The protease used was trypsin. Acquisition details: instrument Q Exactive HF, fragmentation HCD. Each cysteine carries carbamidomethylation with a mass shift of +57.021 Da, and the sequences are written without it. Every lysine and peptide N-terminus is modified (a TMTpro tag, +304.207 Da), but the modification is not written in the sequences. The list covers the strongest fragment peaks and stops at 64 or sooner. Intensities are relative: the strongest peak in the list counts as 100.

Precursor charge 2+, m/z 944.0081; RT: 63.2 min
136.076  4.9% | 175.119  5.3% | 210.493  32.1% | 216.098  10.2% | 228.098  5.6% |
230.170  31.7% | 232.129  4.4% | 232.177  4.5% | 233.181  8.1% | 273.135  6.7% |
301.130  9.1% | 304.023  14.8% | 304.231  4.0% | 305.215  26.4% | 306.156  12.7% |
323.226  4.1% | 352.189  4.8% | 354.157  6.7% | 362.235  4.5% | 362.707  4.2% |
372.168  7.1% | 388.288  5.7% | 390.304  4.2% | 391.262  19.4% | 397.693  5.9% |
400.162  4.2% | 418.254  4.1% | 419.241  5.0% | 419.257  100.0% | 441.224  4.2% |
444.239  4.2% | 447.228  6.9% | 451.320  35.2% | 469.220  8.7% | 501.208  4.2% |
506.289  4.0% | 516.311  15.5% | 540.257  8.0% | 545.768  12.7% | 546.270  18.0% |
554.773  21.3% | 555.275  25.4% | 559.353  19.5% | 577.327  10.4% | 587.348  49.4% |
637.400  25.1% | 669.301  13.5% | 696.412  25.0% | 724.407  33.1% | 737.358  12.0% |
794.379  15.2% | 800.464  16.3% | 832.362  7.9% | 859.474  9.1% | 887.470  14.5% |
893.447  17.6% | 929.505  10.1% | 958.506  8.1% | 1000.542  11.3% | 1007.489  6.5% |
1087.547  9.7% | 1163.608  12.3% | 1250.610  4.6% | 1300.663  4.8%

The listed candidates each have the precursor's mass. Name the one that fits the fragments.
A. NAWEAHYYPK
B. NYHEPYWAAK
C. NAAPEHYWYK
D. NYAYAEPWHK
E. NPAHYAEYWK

E fits best. Ion matches (b and y): 3 for A, 3 for B, 4 for C, 4 for D and 16 for E.

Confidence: confident
Fragment assignments: 136.076: Y immonium; 273.135: internal HY-CO; 301.130: internal HY; 305.215: whole tag; 306.156: internal PAH; 372.168: internal AHY; 391.262: a1; 419.257: b1; 444.239: b5²⁺; 451.320: y1; 469.220: internal PAHY; 501.208: internal HYAE; 516.311: b2; 540.257: internal PAHYA; 559.353: a3; 587.348: b3; 637.400: y2; 669.301: internal PAHYAE; 696.412: a4; 724.407: b4; 800.464: y3; 859.474: a5; 887.470: b5; 929.505: y4; 958.506: b6; 1000.542: y5; 1087.547: b7; 1163.608: y6; 1250.610: b8; 1300.663: y7